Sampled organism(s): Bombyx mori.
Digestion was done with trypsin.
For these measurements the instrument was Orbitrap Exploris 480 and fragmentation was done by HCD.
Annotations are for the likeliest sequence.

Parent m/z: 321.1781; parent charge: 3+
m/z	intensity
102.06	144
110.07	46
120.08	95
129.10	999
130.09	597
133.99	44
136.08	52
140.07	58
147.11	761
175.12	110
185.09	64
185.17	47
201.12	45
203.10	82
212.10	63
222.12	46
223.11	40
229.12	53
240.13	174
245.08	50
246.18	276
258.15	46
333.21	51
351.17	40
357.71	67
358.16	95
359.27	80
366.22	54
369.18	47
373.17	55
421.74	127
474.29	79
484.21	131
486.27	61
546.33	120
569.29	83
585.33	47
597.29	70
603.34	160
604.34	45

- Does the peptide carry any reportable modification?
  No modifications to list.

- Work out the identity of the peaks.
  147.11,y1 +K
246.18,y2 +V
359.27,y3 +L
474.29,y4 +D
366.22,y6²⁺ +KE
129.10,y1-H2O
130.09,y1-NH3
585.33,y5-H2O
357.71,y6-NH3²⁺
421.74,y7-H2O²⁺
203.10,a2
201.12,internal DL-CO
229.12,internal DL
245.08,internal ED
358.16,internal EDL
373.17,internal KED
102.06,imm. E

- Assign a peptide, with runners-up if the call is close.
  TEKEDLVK, secure, 99%

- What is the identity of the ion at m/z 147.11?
  m/z 147.11 = y1; the last residue (K), charge 1+.